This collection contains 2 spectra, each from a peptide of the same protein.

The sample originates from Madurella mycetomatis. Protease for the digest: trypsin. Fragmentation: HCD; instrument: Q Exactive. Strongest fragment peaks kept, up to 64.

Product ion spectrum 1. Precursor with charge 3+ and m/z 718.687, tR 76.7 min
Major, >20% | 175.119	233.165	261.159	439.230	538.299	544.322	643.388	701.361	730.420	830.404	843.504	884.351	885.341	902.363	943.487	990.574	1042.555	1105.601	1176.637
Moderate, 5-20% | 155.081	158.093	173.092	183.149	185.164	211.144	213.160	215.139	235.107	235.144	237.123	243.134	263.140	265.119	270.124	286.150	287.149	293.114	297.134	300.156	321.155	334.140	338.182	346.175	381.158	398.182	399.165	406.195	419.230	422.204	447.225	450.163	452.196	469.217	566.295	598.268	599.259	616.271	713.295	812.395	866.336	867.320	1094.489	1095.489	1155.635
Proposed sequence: QWTAEDNGPLVLEYVTYR [99%]
Matched peaks:
  175.119 y1
  338.182 y2
  439.230 y3
  538.299 y4
  701.361 y5
  830.404 y6
  943.487 y7
  1042.555 y8
  1155.635 y9
  616.271 b5
  902.363 b8
  158.093 y1-17
  321.155 y2-17
  422.204 y3-17
  812.395 y6-18
  297.134 b2-18
  398.182 b3-18
  399.165 b3-17
  469.217 b4-18
  598.268 b5-18
  713.295 b6-18
  884.351 b8-18
  885.341 b8-17
  1094.489 b10-18
  287.149 a2
  155.081 GP internal
  173.092 TA internal
  183.149 PL-28 internal
  185.164 LV-28 internal
  211.144 PL internal
  213.160 LV internal
  215.139 LE-28 internal
  235.144 YV-28 internal
  237.123 TY-28 internal
  243.134 LE internal
  263.140 YV internal
  265.119 TY internal
  293.114 EY internal
  406.195 LEY internal
  1095.489 b10-18 iso1

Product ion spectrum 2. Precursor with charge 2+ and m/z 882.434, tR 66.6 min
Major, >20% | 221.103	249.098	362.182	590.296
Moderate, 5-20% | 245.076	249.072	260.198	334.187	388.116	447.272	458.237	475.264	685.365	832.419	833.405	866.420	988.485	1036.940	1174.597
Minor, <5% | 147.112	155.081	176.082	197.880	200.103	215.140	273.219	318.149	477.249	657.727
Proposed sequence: (pyro)-QHILDWGVAQEDELK [99%]
Matched peaks:
  147.112 y1
  260.198 y2
  832.419 y7
  988.485 y9
  1174.597 y10
  249.098 b2
  362.182 b3
  475.264 b4
  590.296 b5
  833.405 b7
  458.237 b4-17
  221.103 a2
  334.187 a3
  447.272 a4
  200.103 AQ internal
  245.076 ED internal

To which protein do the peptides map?
Pyruvate dehydrogenase E1 component subunit alpha (MMYC01_201181, A0A175WGA1).

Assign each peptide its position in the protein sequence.
QWTAEDNGPLVLEYVTYR (291-308), QHILDWGVAQEDELK (342-356).

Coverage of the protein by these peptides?
The protein has 412 residues and they cover 33 of them (8%).